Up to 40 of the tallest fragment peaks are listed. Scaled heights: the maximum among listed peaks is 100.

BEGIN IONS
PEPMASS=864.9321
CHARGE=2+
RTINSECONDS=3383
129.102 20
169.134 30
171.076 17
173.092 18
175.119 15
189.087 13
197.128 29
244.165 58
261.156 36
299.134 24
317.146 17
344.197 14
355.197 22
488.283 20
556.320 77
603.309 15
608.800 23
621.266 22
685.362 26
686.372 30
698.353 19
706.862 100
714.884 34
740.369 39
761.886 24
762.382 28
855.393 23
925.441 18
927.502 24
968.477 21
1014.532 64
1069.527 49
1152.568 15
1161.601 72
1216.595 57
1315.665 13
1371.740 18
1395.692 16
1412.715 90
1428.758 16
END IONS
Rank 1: TSQPVFTLDHDVQNK (99%)
Mods: none | Molecular formula: C75H117N21O26 | Explained intensity: 58% | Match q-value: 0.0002 | Protein: Homoaconitase, mitochondrial (A0A0F7SF17) | Location: 82-96 | Protein's organism: Phaffia rhodozyma | Precursor neutral mass: 1727.850 Da | Order not shown by the fragments: T1-S2, V12-Q13, N14-K15
Assignments: y1-H2O = 129.102, int PV-CO = 169.134, b2-H2O = 171.076, b2 = 189.087, int PV = 197.128, y2 = 261.156, b3-H2O = 299.134, b3 = 317.146, int PVF = 344.197, y4 = 488.283, y5 = 603.309, y10^2 = 608.800, y12-NH3^2 = 698.353, y12^2 = 706.862, y6 = 740.369, y13-H2O^2 = 761.886, y13-NH3^2 = 762.382, y7 = 855.393, y8 = 968.477, y9 = 1069.527, y10 = 1216.595, y11 = 1315.665, y12-NH3 = 1395.692, y12 = 1412.715

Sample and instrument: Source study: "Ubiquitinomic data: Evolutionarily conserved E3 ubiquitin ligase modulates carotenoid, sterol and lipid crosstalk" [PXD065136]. The sample derives from Phaffia rhodozyma. Conditions of this sample: strain: CBS 6938; genotype: wild type; material: cells; time: 12 h culture; extract: K-ε-GG ubiquitin remnant peptide enrichment. The peptides result from digestion with trypsin. The fragmentation method was HCD, and the measurements were made on Q Exactive HF-X.